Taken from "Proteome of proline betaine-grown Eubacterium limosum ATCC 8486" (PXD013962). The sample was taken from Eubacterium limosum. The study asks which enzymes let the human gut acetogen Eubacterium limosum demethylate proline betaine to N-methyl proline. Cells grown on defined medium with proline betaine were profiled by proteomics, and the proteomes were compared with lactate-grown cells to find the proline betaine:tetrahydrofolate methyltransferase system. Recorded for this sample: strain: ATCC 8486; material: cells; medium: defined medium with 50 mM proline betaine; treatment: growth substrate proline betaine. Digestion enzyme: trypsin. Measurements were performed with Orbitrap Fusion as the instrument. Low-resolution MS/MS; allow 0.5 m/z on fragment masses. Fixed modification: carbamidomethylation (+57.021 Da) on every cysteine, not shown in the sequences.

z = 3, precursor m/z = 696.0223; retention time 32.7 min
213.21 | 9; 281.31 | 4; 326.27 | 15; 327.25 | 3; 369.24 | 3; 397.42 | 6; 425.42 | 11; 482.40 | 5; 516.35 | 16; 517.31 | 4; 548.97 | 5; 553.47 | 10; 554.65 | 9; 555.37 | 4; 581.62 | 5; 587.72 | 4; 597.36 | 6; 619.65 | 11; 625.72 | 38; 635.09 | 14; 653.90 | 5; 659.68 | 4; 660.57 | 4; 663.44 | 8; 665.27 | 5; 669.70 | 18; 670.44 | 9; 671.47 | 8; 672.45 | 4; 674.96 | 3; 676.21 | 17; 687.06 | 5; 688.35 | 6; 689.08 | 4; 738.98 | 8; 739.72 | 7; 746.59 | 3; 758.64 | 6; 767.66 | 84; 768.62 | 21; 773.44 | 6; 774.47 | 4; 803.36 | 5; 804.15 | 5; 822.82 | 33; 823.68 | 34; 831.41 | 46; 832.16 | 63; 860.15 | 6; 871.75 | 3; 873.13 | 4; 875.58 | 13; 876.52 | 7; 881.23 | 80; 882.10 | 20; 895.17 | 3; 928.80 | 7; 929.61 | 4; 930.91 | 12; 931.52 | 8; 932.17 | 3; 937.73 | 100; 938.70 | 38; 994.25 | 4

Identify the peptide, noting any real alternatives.
VLLVQGTGFNWAEPDHFR
Reliability: 99%

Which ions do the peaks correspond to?
213.21 b2, 326.27 b3, 397.42 a4, 425.42 b4, 553.47 b5, 625.72 y16+++, 635.09 b12-H2O++, 688.35 y11++, 738.98 y12++, 767.66 y13++, 831.41 y14++, 881.23 y15++, 937.73 y16++, 994.25 y17++

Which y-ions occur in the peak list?
y11, y12, y13, y14, y15, y16 and y17.

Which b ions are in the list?
b2, b3, b4 and b5.

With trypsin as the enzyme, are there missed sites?
The peptide contains none.